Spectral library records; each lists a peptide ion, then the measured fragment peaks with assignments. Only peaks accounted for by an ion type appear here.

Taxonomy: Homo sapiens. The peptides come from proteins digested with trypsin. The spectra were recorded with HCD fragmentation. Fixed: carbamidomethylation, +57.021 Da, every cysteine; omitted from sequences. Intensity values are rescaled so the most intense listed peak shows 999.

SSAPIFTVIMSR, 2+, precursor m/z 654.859
[141.1033,18] = internal-AP-CO,
[147.0775,24] = a2,
[157.0622,145] = b2-H2O,
[169.0986,44] = internal-AP,
[175.0725,37] = b2,
[175.1206,28] = y1,
[183.1508,393] = internal-PI-CO,
[211.1460,243] = internal-PI,
[228.0997,187] = b3-H2O,
[246.1105,19] = b3,
[262.1532,40] = y2,
[282.1853,30] = internal-API,
[325.1537,19] = b4-H2O,
[343.1638,48] = b4,
[358.2157,76] = internal-PIF,
[376.1698,17] = y3-NH3,
[393.1951,80] = y3,
[428.2543,23] = a5,
[438.2390,16] = b5-H2O,
[456.2461,11] = b5,
[459.2655,39] = internal-PIFT,
[506.2798,202] = y4,
[523.3018,65] = y9-H2O++,
[532.3070,354] = y9++,
[558.3331,24] = internal-PIFTV,
[567.8257,48] = y10++,
[605.3487,167] = y5,
[671.4199,15] = internal-PIFTVI,
[706.3976,431] = y6,
[835.4547,37] = y7-H2O,
[853.4675,999] = y7,
[966.5532,212] = y8,
[1046.5814,15] = y9-NH3,
[1063.6061,485] = y9,
[1134.6439,45] = y10
Confidence: very strong, 99%

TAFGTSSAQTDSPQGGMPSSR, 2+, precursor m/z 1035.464
[101.0715,29] = imm(Q),
[120.0809,196] = imm(F),
[145.0975,49] = a2,
[173.0926,43] = b2,
[175.1197,124] = y1,
[262.1522,48] = y2,
[287.1361,30] = internal-SAQ,
[429.2116,43] = y4-NH3,
[446.2369,999] = y4,
[460.2217,57] = b5-H2O,
[478.2313,37] = b5,
[547.2543,50] = b6-H2O,
[577.2805,99] = y5,
[634.2945,145] = y6,
[691.3214,201] = y7,
[851.3914,48] = b9,
[916.4332,513] = y9,
[949.4219,53] = y19++,
[1003.4600,465] = y10,
[1118.4839,264] = y11,
[1219.5366,380] = y12,
[1329.6039,45] = y13-H2O,
[1347.5964,237] = y13,
[1418.6384,192] = y14,
[1505.6631,145] = y15,
[1506.6700,146] = y15 M+1
Confidence: very strong, 99%

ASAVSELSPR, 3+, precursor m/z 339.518
[102.0556,209] = imm(E),
[112.0873,23] = imm(R-NH3),
[131.0820,125] = a2,
[143.1182,122] = internal-AV-CO,
[159.0768,185] = b2,
[171.1133,40] = internal-AV,
[173.1290,40] = internal-LS-CO,
[175.1194,457] = y1,
[180.1057,67] = y3++,
[187.1078,28] = internal-VS,
[201.1237,35] = internal-LS,
[212.1036,205] = b3-H2O,
[230.1138,100] = b3,
[240.1345,24] = internal-SAV-H2O,
[255.1458,74] = y2-NH3,
[258.1455,41] = internal-SAV,
[272.1721,580] = y2,
[301.1873,146] = a4,
[329.1823,90] = b4,
[342.1782,24] = y3-NH3,
[359.2040,999] = y3,
[398.2035,31] = b5-H2O,
[454.2780,40] = y4-H2O,
[472.2883,504] = y4,
[527.2462,90] = b6-H2O,
[583.3204,97] = y5-H2O,
[601.3311,128] = y5,
[670.3524,90] = y6-H2O,
[688.3640,219] = y6
Confidence: very strong, 99%

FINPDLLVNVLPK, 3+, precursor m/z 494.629
[120.0809,910] = imm(F),
[129.1023,353] = y1-H2O,
[130.0865,246] = y1-NH3,
[147.1126,234] = y1,
[186.1242,83] = internal-VN-CO,
[212.1027,69] = internal-NP,
[213.0872,276] = internal-PD,
[214.1187,332] = internal-VN,
[226.1543,114] = y2-H2O,
[233.1652,363] = a2,
[244.1657,999] = y2,
[261.1599,99] = b2,
[313.1884,183] = internal-VNV,
[326.1708,235] = internal-PDL,
[327.1302,101] = internal-NPD,
[327.2030,109] = internal-LVN,
[357.2470,73] = y3,
[375.2029,133] = b3,
[570.3577,99] = y5,
[587.2783,76] = b5,
[669.4268,245] = y6
Confidence: very strong, 99%